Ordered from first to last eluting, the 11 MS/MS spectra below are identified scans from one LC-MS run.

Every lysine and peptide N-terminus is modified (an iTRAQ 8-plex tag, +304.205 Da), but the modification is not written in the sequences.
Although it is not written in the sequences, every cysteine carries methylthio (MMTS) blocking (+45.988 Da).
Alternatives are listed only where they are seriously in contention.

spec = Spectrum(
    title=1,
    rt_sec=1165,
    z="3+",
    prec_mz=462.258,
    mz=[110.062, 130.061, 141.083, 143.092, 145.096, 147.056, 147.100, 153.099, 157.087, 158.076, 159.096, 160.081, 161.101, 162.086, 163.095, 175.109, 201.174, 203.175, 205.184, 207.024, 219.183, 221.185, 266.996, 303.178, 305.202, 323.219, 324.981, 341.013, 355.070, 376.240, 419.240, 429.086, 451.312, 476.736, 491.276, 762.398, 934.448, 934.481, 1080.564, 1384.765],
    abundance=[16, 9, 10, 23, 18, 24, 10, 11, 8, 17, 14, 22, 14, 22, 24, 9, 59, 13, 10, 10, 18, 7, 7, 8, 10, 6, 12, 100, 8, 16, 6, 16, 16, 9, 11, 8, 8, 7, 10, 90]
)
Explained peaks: 303.178 is y3-H2O^2, 451.312 is y1, 491.276 is b2, 762.398 is b4, 934.448 is b6, 1384.765 is parent
Match: ADRDGDK
Conf.: probable
Molecular formula: C43[13C]14H97N17[15N]2O20
Protein match: Cytoplasmic dynein 1 heavy chain 1 (DYNC1H1, Q14204)

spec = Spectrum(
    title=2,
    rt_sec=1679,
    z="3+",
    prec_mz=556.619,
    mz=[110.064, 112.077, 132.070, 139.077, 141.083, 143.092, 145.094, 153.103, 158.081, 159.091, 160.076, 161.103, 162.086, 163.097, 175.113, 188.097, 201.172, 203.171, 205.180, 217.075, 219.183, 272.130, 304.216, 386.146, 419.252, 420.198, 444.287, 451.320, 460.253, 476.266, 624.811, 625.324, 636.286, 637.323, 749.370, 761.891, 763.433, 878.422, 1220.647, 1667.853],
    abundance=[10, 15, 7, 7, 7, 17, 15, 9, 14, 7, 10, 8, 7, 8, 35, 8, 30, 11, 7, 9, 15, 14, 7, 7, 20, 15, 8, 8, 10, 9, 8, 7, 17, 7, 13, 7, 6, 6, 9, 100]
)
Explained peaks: 272.130 is y2-NH3, 419.252 is b1, 420.198 is y3, 460.253 is b5^2, 636.286 is y5, 749.370 is y6, 878.422 is y7, 1667.853 is parent
Match: NTRNEISEMNR
Conf.: probable
Molecular formula: C59[13C]7H114N23[15N]O24S
Protein match: Keratin, type II cytoskeletal 7 (KRT7, P08729)

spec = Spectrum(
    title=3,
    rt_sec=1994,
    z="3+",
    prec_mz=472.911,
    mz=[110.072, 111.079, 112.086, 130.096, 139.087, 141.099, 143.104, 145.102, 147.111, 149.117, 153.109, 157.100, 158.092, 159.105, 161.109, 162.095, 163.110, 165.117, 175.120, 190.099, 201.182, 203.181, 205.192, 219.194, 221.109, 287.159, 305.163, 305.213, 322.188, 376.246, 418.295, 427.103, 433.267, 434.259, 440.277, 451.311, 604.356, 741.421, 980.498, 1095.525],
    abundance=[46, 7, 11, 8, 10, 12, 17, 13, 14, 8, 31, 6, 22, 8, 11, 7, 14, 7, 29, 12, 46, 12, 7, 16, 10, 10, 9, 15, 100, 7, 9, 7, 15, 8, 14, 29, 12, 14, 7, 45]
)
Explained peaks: 112.086 is immonium R-NH3, 158.092 is y1-NH3, 175.120 is y1, 322.188 is y2, 433.267 is b1, 980.498 is b5, 1095.525 is b6
Match: QFREDDFR
Conf.: confident
Molecular formula: C55[13C]7H93N18[15N]O19
Protein match: Serine hydroxymethyltransferase, mitochondrial (SHMT2, P34897)

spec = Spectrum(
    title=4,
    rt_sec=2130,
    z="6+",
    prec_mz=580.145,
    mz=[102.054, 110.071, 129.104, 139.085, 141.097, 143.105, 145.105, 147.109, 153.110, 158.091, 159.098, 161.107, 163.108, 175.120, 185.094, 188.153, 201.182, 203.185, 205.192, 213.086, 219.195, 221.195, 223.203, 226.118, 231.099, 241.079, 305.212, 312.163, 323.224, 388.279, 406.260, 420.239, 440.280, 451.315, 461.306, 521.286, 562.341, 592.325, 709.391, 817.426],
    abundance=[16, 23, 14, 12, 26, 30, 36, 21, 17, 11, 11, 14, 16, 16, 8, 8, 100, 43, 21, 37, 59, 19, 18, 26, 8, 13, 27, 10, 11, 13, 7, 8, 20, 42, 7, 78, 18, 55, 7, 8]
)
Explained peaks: 102.054 is immonium E, 305.212 is intact tag, 406.260 is b1, 451.315 is y1, 521.286 is b2, 562.341 is y2-H2O, 592.325 is b3, 709.391 is y3, 817.426 is b5
Match: TDAPQPDVKEEEEEKEEEK
Conf.: probable
Molecular formula: C121[13C]28H243N35[15N]4O54
Protein match: Calnexin (CANX, P27824)

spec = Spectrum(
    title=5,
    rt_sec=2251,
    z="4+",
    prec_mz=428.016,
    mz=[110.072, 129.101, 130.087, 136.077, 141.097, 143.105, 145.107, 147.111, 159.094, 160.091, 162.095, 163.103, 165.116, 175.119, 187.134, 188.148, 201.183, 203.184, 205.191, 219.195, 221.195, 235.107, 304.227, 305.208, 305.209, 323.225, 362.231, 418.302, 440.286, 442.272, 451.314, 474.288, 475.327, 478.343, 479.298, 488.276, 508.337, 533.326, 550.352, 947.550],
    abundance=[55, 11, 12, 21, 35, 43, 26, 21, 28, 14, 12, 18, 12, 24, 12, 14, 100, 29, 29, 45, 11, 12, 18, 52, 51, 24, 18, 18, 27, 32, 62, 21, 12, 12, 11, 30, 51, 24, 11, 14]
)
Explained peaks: 418.302 is b1, 451.314 is y1, 488.276 is b6^2, 508.337 is y2
Match: LREQGSLLGK
Conf.: probable
Molecular formula: C61[13C]14H133N21[15N]2O21
Protein match: Multifunctional protein CAD (CAD, P27708)

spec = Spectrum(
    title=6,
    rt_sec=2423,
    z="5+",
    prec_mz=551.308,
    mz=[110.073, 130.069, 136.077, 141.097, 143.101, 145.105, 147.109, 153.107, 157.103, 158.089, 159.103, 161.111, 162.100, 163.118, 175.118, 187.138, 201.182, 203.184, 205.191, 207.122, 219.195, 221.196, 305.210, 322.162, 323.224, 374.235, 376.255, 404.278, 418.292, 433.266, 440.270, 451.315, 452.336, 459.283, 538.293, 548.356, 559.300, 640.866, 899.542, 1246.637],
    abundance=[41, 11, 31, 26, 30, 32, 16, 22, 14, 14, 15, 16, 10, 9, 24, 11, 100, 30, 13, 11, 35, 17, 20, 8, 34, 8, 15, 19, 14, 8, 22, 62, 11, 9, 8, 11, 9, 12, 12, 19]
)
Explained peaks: 110.073 is immonium H, 305.210 is intact tag, 404.278 is b1, 451.315 is y1, 559.300 is b7^2, 640.866 is y9^2, 1246.637 is b8
Match: VANREENEILPPDHLNGVK
Conf.: probable
Molecular formula: C106[13C]14H198N34[15N]2O37
Protein match: 45 kDa calcium-binding protein (SDF4, Q9BRK5)

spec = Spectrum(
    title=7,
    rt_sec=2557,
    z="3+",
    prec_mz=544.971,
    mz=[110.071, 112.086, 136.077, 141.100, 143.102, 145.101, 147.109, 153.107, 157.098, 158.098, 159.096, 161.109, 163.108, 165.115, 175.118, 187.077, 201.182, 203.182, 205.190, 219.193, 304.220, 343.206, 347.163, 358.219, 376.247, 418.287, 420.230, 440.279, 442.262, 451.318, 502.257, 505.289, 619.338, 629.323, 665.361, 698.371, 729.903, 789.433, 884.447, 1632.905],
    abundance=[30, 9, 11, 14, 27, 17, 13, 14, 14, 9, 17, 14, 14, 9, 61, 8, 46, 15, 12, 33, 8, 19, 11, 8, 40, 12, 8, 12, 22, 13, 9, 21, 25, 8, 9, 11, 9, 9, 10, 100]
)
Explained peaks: 112.086 is immonium R-NH3, 175.118 is y1, 347.163 is y3, 358.219 is y6^2, 376.247 is b1, 505.289 is b2, 619.338 is b3, 629.323 is y11^2, 729.903 is b11^2, 789.433 is b5, 884.447 is y8-NH3
Match: AENLGEVLRGDR
Conf.: confident
Molecular formula: C61[13C]7H117N22[15N]O23
Protein match: Transmembrane 9 superfamily member 4 (TM9SF4, Q92544)

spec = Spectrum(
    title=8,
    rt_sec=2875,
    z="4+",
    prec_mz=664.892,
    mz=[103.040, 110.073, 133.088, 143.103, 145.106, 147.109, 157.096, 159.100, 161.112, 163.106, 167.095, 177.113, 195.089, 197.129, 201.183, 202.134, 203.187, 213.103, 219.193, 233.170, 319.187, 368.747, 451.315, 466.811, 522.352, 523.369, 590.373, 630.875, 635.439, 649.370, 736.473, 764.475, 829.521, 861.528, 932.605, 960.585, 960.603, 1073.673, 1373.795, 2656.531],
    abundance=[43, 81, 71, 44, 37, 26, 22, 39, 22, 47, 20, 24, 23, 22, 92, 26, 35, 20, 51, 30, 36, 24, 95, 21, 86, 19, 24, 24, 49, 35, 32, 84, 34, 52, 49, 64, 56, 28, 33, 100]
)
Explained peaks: 110.073 is immonium H, 451.315 is y1, 522.352 is y2, 590.373 is b2-H2O, 635.439 is y3, 736.473 is a4, 764.475 is b4, 829.521 is y5, 861.528 is b5, 960.585 is b6, 1073.673 is b7, 1373.795 is b11
Match: RFGVPVIADGGIQNVGHIAK
Conf.: probable
Molecular formula: C106[13C]14H198N34[15N]2O31
Protein match: Inosine-5'-monophosphate dehydrogenase 2 (IMPDH2, P12268)

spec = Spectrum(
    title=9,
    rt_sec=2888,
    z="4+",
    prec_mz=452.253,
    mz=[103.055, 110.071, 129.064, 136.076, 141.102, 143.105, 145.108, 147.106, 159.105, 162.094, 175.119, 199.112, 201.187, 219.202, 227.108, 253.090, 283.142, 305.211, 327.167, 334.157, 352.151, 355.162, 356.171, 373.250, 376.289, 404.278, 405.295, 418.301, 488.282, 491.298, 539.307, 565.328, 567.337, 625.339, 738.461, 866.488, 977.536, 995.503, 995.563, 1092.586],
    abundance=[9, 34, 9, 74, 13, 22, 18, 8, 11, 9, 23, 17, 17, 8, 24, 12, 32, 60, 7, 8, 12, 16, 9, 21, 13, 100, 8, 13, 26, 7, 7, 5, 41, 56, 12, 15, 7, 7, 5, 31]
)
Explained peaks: 110.071 is immonium H, 136.076 is immonium Y, 175.119 is y1, 253.090 is internal HD, 305.211 is intact tag, 355.162 is internal PEQ, 373.250 is y3, 376.289 is a1, 404.278 is b1, 488.282 is y4, 567.337 is b2, 625.339 is y5, 866.488 is y7, 1092.586 is y9
Match: VYFPEQIHDVVR
Conf.: confident
Molecular formula: C77[13C]7H128N21[15N]O22
Protein match: Neutral cholesterol ester hydrolase 1 (NCEH1, Q6PIU2)

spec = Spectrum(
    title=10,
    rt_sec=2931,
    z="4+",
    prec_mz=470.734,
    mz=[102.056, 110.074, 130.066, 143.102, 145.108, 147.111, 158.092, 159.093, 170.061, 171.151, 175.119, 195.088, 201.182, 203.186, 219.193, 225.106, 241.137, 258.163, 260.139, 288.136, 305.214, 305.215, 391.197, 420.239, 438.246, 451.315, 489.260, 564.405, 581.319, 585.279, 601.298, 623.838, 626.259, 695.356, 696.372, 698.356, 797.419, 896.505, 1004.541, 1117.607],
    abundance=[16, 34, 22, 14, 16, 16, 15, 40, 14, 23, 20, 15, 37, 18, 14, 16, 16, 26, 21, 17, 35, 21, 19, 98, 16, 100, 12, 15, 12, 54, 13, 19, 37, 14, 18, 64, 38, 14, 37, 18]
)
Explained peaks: 102.056 is immonium E, 158.092 is y1-NH3, 159.093 is immonium W, 175.119 is y1, 305.214 is intact tag, 391.197 is y3, 420.239 is b1, 585.279 is y5, 626.259 is b3, 698.356 is y6, 797.419 is y7, 896.505 is y8
Match: DCGATWVVLGHSER
Conf.: confident
Molecular formula: C73[13C]7H126N23[15N]O24S2
Protein match: Triosephosphate isomerase (TPI1, P60174)

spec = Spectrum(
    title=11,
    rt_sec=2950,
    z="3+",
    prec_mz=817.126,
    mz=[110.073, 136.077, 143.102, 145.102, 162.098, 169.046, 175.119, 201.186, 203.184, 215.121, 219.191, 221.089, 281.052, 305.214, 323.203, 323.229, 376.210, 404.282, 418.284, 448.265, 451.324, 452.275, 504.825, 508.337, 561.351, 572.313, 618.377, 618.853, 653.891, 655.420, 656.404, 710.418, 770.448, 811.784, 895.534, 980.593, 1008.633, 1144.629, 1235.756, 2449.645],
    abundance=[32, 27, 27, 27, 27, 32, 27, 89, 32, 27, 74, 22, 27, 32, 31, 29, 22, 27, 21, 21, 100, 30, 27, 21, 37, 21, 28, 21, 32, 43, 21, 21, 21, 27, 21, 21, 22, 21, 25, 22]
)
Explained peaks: 136.077 is immonium Y, 305.214 is intact tag, 448.265 is b5^2, 451.324 is y1, 561.351 is b7^2, 572.313 is y8^2, 618.377 is b8^2, 653.891 is b9^2, 655.420 is y3, 770.448 is y4, 895.534 is b5, 1008.633 is b6, 1235.756 is b8
Match: RVYATILNAGTNTDGFK
Conf.: confident
Molecular formula: C95[13C]14H177N29[15N]2O32
Protein match: Fatty acid synthase (FASN, P49327)

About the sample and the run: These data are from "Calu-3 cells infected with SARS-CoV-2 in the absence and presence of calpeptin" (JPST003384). Organism: Homo sapiens. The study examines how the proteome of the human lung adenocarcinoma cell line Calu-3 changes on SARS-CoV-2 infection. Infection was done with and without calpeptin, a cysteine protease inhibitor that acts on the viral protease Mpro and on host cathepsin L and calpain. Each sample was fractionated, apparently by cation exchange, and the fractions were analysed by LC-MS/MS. Experimental condition: strain: Calu-3; material: cells. Protein digestion was performed with trypsin. Mass spectrometer used: TripleTOF 5600.